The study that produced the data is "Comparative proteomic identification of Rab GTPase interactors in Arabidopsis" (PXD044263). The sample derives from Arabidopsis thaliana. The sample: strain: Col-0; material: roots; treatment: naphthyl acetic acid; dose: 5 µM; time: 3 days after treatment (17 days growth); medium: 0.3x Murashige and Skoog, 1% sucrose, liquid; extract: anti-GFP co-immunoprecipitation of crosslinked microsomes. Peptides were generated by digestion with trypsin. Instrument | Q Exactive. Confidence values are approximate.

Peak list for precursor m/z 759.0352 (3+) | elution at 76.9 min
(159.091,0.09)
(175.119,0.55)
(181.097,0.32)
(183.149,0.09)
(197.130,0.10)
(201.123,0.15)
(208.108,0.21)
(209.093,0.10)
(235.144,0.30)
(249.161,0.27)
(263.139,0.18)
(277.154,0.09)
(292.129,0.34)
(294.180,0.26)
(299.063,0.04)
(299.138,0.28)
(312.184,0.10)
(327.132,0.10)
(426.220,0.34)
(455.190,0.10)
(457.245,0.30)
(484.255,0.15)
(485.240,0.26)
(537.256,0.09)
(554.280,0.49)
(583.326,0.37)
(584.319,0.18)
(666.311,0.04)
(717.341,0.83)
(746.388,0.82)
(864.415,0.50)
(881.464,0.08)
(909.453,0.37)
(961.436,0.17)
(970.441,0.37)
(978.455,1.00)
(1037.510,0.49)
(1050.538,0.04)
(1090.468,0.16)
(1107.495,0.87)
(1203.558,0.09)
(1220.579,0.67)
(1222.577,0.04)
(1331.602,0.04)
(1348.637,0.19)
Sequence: QPIYVYYQLENFYQNHR
Conf.: very high
Modifications: none
Monoisotopic mass: 2274.0858 Da
Precursor error: -0.9 ppm
Share of listed intensity explained: 83%
Backbone bonds with an ion: 9 of 16
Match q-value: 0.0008
Precursor neutral mass: 2274.084 Da
Stretches of unproven order: Q1-Y7, N15-H16
Peak annotations: y1 +R = 175.119; y3 +NH = 426.220; y4 +Q = 554.280; y5 +Y = 717.341; y6 +F = 864.415; y7 +N = 978.455; y8 +E = 1107.495; y9 +L = 1220.579; y10 +Q = 1348.637; y4-17 = 537.256; y7-17 = 961.436; y8-17 = 1090.468; y9-17 = 1203.558; y10-17 = 1331.602; y10-17^2 = 666.311; b2-18 = 208.108; b2-17 = 209.093; b4-18 = 484.255; b4-17 = 485.240; b5-18 = 583.326; b6-18 = 746.388; b7-18 = 909.453; b8-18 = 1037.510; int. YV-28 = 235.144; int. IY-28 = 249.161; int. YV = 263.139; int. IY = 277.154; int. YQ = 292.129; int. YY-28 = 299.138; int. YY = 327.132; int. YYQ = 455.190